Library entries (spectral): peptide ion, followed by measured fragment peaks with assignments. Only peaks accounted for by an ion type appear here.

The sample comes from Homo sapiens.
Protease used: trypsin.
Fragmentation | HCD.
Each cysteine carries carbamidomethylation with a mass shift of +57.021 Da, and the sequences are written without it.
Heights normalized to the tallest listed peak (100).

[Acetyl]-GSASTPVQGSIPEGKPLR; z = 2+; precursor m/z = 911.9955
1377.800 | 100 "y_13"
796.474 | 84 "y_7"
689.402 | 68 "y_13 2+"
1053.616 | 48 "y_10"
428.181 | 46 "b_5-H2O"
327.132 | 44 "b_4-H2O"
258.111 | 31 "b_3"
1181.678 | 28 "y_11"
385.258 | 26 "y_3"
325.190 | 21 "int. PVQ"
240.099 | 19 "b_3-H2O"
570.374 | 15 "y_5"
996.590 | 13 "y_9"
909.561 | 11 "y_8"
345.143 | 11 "b_4"
591.339 | 10 "y_11 2+"
739.927 | 10 "y_14 2+"
1280.741 | 5 "y_12"
469.244 | 5 "int. PVQGS"
1360.753 | 5 "y_13-NH3"
827.393 | 4 "b_9"
1164.649 | 4 "y_11-NH3"
169.135 | 4 "int. PV-CO"
1565.866 | 4 "y_15"
187.072 | 4 "b_2"
230.116 | 4 "a_3"
412.222 | 4 "int. PEGK"
175.121 | 3 "y_1"
197.130 | 3 "int. PV"
525.232 | 3 "b_6-H2O"
446.195 | 3 "b_5"
426.241 | 3 "int. TPVQ"
159.078 | 2 "a_2"
Estimated probability: 0.99